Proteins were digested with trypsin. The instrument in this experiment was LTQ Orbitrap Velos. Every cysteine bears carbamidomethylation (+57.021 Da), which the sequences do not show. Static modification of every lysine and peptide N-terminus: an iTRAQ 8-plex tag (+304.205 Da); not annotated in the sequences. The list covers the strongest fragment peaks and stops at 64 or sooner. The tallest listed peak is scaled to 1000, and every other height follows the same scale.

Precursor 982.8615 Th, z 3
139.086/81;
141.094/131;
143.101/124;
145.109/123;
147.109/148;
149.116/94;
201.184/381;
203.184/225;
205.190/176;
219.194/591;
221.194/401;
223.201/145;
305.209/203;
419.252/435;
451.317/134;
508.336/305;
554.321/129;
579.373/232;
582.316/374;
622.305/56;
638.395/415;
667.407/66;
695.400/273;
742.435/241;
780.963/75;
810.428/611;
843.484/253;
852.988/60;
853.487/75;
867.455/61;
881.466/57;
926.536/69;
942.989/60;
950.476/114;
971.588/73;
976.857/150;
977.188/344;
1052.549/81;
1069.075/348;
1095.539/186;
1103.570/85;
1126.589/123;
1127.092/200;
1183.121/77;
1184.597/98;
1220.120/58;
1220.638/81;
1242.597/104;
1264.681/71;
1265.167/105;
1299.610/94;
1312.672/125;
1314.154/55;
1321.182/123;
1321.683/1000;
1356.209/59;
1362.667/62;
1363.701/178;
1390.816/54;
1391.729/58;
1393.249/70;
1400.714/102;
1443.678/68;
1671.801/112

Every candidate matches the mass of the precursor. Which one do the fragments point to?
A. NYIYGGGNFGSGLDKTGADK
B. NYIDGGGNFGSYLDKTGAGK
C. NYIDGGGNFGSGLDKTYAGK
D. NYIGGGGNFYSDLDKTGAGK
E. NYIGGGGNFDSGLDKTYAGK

C; NYIDGGGNFGSGLDKTYAGK. How many b and y ions match? 8 for A, 20 for B, 27 for C, 11 for D and 20 for E.

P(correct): 0.99
Assigned peaks: 305.209: cleaved tag, 419.252: b1, 451.317: y1, 508.336: y2, 554.321: a2, 579.373: y3, 582.316: b2, 638.395: y6++, 667.407: a3, 695.400: b3, 742.435: y4, 780.963: y9++, 810.428: b4, 843.484: y5, 852.988: y11++, 853.487: y11++ iso1, 867.455: b5, 926.536: y12++, 976.857: precursor-H2O+++, 977.188: precursor-NH3+++, 1052.549: b15++, 1069.075: y16++, 1095.539: b8, 1126.589: y17++, 1127.092: y17++ iso1, 1183.121: y18++, 1184.597: b17++, 1220.120: b18++, 1242.597: b9, 1264.681: y19++, 1299.610: b10, 1390.816: y7, 1443.678: b12, 1671.801: b14